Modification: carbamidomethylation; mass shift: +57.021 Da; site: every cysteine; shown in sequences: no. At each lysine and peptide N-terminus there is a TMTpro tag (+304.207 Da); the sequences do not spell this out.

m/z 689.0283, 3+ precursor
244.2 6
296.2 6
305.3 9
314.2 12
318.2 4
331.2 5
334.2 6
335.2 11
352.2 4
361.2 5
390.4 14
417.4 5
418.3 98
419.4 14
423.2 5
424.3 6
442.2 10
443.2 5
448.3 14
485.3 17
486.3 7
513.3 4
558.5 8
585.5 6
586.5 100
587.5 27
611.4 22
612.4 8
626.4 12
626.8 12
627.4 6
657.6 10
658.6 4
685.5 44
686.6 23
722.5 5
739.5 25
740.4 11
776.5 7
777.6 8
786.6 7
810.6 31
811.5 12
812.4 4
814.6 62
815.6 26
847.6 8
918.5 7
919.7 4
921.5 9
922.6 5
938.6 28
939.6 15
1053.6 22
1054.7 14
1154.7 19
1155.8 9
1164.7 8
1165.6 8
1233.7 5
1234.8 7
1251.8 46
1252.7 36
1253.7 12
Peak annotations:
318.2	y2-NH3
335.2	y2
390.4	a1
418.3	b1
419.4	b1 isotope
448.3	y3
558.5	a3
586.5	b3
587.5	b3 isotope
611.4	y4
612.4	y4 isotope
626.4	y10++
657.6	a4
685.5	b4
686.6	b4 isotope
722.5	y5-NH3
739.5	y5
810.6	y6
811.5	y6 isotope
814.6	b5
815.6	b5 isotope
921.5	y7-NH3
922.6	y7-NH3 isotope
938.6	y7
939.6	y7 isotope
1053.6	y8
1054.7	y8 isotope
1154.7	y9
1155.8	y9 isotope
1233.7	y10-H2O
1234.8	y10-NH3
1251.8	y10
1252.7	y10 isotope
Best hit: LPAVEPTDQAQYLCR (0.99)
PTMs: only the fixed ones | Chemical formula: C84[13C]7H146N22[15N]2O28S | Precursor mass error: -0.2 ppm | Share of listed intensity explained: 78% | Measured neutral mass: 2064.063 Da | Order not shown by the fragments: P2-A3, C14-R15

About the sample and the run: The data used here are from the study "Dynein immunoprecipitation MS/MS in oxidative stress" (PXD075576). The biological material was derived from Homo sapiens. Proteolytic enzyme: trypsin. Acquisition details: instrument Orbitrap Eclipse, fragmentation HCD. The fragment scans are low resolution (about ±0.5 m/z).